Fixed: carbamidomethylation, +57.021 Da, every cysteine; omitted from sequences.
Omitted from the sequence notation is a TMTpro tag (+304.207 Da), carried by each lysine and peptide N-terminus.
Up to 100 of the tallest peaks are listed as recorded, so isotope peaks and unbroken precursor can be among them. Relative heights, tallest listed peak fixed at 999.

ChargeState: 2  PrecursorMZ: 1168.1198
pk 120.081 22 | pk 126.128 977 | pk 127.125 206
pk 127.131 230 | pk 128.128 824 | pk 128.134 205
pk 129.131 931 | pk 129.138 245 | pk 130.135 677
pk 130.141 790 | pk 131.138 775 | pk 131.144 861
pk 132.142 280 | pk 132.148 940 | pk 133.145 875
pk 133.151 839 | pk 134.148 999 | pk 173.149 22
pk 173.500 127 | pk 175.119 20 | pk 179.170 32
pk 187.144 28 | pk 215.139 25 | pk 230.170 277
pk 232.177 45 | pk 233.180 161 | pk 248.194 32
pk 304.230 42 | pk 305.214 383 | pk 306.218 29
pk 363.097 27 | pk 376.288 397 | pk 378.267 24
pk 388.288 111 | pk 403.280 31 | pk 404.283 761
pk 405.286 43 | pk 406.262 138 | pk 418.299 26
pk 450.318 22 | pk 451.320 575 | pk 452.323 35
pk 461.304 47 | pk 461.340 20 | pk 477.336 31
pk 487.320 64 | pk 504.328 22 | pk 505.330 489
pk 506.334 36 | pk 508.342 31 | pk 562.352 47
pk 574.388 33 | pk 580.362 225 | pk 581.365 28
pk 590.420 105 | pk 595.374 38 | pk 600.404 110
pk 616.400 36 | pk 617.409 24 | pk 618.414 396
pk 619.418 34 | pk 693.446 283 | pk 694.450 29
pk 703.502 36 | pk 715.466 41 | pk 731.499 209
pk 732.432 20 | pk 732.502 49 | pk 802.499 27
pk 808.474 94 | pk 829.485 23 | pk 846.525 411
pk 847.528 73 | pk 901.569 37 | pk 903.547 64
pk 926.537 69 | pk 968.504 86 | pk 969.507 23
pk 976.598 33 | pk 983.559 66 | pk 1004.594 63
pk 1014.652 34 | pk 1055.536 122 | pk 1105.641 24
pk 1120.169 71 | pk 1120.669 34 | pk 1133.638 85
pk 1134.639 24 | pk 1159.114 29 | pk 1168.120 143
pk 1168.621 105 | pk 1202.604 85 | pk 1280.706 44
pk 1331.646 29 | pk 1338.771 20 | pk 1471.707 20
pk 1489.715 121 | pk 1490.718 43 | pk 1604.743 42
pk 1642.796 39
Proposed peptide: VTLLDGTEFSCDLEK
ID confidence: 0.99
Next best: none in contention
Chemical formula: C90[13C]14H169N19[15N]4O34S
Calculated mass: 2334.2274 Da
Cleavages seen: 14 of 14
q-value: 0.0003
Measured neutral mass: 2334.225 Da
Residues whose order the peaks leave open: none
Labelled peaks:
y1+	451.320
y2+	580.362
y3+	693.446
y4+	808.474
y5+	968.504
y6+	1055.536
y7+	1202.604
y8+	1331.646
y10+	1489.715
y11+	1604.743
b1+	404.283
b2+	505.330
b3+	618.414
b4+	731.499
b5+	846.525
b6+	903.547
b7+	1004.594
b8+	1133.638
b9+	1280.706
b12+	1642.796
y2-H2O+	562.352
y10-H2O+	1471.707
b2-H2O+	487.320
b3-H2O+	600.404
a1+	376.288
a2+	477.336
a3+	590.420
a4+	703.502
a7+	976.598
a8+	1105.641
parent-H2O++	1159.114
parent++	1168.120
TL-CO internal	187.144
TL internal	215.139
SCD internal	363.097
imm. F	120.081
tag ion	305.214
reporter	126.128
reporter	127.125
reporter	127.131
reporter	128.128
reporter	128.134
reporter	129.131
reporter	129.138
reporter	130.135
reporter	130.141
reporter	131.138
reporter	131.144
reporter	132.142
reporter	132.148
reporter	133.145
reporter	133.151
reporter	134.148
tag ion isotope	306.218
b1+ isotope	405.286
y1+ isotope	452.323
b2+ isotope	506.334
y2+ isotope	581.365
b3+ isotope	619.418
y3+ isotope	694.450
b4+ isotope	732.502
b5+ isotope	847.528
y5+ isotope	969.507
b8+ isotope	1134.639
parent++ isotope	1168.621
y10+ isotope	1490.718

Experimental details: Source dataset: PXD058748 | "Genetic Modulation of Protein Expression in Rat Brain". Sample origin: Rattus norvegicus. Experimental condition: material: whole brain. Peptides were produced with trypsin as the protease. Fragmentation by HCD; spectra measured on Orbitrap Fusion.